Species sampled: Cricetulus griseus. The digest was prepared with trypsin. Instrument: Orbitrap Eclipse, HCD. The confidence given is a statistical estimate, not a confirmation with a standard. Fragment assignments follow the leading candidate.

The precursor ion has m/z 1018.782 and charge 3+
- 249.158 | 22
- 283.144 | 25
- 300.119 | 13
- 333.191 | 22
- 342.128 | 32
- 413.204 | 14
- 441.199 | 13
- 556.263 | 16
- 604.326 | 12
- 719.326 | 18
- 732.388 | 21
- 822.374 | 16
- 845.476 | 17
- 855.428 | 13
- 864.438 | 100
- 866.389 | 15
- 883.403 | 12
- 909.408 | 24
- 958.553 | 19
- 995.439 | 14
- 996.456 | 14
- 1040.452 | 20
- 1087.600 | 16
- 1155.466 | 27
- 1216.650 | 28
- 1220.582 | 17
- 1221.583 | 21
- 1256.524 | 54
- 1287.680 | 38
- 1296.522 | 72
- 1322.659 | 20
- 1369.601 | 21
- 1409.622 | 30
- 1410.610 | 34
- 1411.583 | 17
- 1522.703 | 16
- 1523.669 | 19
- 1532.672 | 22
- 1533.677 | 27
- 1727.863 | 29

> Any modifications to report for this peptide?
No modification to report.

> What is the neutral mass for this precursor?
Multiplying (m/z − 1.00728) by 3 gives a neutral mass of 3053.324 Da.

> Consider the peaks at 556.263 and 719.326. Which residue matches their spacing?
Gap of 163.063 observed, consistent with residue mass 163.063 for tyrosine (Y).

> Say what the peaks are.
333.191 y2, 342.128 internal PDE, 556.263 b5, 719.326 b6, 822.374 y6, 866.389 b7, 909.408 y7, 995.439 b8, 1040.452 y8, 1155.466 y9, 1256.524 y10, 1296.522 b11, 1369.601 y11, 1409.622 b12, 1522.703 b13, 1532.672 y12, 1533.677 y12 13C

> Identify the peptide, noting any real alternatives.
{"TPDELYFEEGDIIYITDMSDTSWWK": "90%"}
Likely interfering peptide: FYPEDVAEELIQDITQK (2+, m/z 1019.50): 604.326 y5, 732.388 y6, 845.476 y7, 958.553 y8, 1087.600 y9, 1287.680 y11, 1727.863 y15